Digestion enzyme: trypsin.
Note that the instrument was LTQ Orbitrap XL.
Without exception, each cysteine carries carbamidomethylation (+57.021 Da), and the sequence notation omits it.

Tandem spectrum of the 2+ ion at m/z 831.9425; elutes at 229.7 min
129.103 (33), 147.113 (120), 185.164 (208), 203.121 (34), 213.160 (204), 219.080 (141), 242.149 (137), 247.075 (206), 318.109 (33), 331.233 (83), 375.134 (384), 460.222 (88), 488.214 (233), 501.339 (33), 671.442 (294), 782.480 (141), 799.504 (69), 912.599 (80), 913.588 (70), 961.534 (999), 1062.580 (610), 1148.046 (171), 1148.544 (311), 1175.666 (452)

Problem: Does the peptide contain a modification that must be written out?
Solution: No modifications to list.

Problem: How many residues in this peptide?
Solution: Number of residues: 16.

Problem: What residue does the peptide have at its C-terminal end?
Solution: Lysine, symbol K.

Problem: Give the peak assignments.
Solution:
| m/z | ion |
|---|---|
| 129.10 | y1-H2O |
| 147.11 | y1 |
| 185.16 | LV-CO internal |
| 213.16 | LV internal |
| 219.08 | a2 |
| 242.15 | AGL internal |
| 247.08 | b2 |
| 318.11 | b3 |
| 375.13 | b4 |
| 460.22 | a5 |
| 488.21 | b5 |
| 961.53 | y9 |
| 1062.58 | y10 |
| 1175.67 | y11 |

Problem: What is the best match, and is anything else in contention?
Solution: DMAGLLTPFATGELVK
Probability correct: 90%

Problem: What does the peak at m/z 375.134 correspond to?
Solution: The ion b4 accounts for m/z 375.134: the first 4 residues (DMAG), charge 1+.

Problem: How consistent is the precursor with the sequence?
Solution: m/z calculated: 831.9422. Resulting error: +0.4 ppm.

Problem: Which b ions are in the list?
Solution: b2, b3, b4 and b5.

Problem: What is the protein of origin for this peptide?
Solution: Pyruvate carboxylase subunit B (pycB, Q88C37), residues 176 to 191.